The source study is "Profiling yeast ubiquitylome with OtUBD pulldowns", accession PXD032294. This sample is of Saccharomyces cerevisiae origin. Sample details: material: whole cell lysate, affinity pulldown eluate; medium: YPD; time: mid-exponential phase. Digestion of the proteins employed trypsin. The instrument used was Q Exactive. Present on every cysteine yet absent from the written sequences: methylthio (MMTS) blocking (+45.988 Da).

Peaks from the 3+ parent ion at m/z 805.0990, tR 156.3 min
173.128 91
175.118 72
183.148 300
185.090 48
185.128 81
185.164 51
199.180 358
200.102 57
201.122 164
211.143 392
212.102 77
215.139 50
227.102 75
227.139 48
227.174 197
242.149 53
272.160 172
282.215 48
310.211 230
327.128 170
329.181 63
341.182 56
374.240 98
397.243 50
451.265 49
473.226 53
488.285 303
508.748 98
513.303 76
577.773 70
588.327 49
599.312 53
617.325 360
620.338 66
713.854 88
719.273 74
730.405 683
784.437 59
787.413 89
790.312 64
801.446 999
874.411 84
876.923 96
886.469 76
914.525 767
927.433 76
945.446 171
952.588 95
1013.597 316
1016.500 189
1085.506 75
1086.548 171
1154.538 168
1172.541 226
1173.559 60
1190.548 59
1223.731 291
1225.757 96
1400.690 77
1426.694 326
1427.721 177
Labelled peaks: 374.240 is y4, 488.285 is y5 +N, 617.325 is y6 +E, 730.405 is y7 +I, 801.446 is y8 +A, 914.525 is y9 +I, 1013.597 is y10 +V, 1223.731 is y12 +PL, 227.174 is b2 +LL, 874.411 is b9, 945.446 is b10 +A, 1016.500 is b11 +A, 1190.548 is b13 +SS, 1400.690 is b15 +PL, 599.312 is y6-H2O, 927.433 is b10-H2O, 1085.506 is b12-H2O, 1172.541 is b13-H2O, 199.180 is a2, 183.148 is PL-CO internal, 185.090 is SP internal, 185.128 is IA internal, 211.143 is PL internal, 310.211 is PLV internal, 397.243 is SPLV internal
First choice: LLN(+0.98)GSSSVDAASSPLVIAIENGGIK (prob. 85%)
Mass error: +0.2 ppm; Bonds covered: 12 of 24; Protein match: Histidine permease (HIP1, P06775); Protein positions: 348-372; Species: Saccharomyces cerevisiae; Residues the ladder does not order: N3-D9, P14-L15, G22-K25